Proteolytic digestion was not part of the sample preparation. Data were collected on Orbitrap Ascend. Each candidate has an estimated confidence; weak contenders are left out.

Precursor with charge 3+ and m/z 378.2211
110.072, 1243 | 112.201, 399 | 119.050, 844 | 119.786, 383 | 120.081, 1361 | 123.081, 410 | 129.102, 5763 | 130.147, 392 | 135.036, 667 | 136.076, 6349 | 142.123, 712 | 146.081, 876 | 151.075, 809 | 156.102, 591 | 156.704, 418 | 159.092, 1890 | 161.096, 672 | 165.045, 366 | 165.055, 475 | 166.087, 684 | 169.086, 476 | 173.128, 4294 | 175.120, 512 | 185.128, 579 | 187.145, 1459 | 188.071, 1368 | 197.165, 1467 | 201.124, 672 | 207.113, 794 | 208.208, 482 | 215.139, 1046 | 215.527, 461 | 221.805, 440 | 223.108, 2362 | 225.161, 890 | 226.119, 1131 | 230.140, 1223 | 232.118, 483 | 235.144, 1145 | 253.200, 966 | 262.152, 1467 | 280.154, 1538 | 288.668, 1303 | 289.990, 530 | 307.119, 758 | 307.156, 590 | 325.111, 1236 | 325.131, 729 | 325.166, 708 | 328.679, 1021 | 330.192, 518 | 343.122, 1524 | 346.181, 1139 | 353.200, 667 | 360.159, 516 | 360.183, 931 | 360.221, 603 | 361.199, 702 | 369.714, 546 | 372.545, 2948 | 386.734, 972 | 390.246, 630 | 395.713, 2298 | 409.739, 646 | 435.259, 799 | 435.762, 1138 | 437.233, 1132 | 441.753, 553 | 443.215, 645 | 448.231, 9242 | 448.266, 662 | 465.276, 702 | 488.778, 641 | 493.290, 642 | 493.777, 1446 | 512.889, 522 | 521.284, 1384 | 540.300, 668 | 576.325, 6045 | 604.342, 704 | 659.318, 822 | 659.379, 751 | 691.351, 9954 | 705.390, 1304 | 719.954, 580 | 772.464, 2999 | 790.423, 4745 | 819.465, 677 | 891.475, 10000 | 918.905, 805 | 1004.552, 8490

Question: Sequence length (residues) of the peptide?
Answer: Its length is 9 residues.

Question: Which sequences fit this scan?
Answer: {"KLTVDKSRW": "very strong, 99%"}

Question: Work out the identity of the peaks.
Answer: W immonium = 159.092, int(TV-CO) = 173.128, int(LT-CO) = 187.145, int(TV) = 201.124, int(LT) = 215.139, b2-NH3 = 225.161, y4-NH3^2 = 280.154, y4^2 = 288.668, y5^2 = 346.181, y2 = 361.199, prec-NH3^3 = 372.545, b7^2 = 386.734, y6^2 = 395.713, y7-H2O^2 = 437.233, y3 = 448.231, y8-H2O^2 = 493.777, b5-NH3 = 540.300, y4 = 576.325, y5 = 691.351, b7 = 772.464, y6 = 790.423, y7 = 891.475, y8 = 1004.552

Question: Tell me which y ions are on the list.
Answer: y2, y3, y4, y5, y6, y7 and y8.

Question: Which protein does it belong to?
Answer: Immunoglobulin gamma-1 heavy chain (P0DOX5), residues 411 to 419 (shared; other genes: 3).

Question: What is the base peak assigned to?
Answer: The annotation at m/z 891.475 is y7, which stands for the last 7 residues (TVDKSRW), charge 1+.

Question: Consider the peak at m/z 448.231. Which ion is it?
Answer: The peak at m/z 448.231 is the ion y3, which here means the last 3 residues (SRW), charge 1+.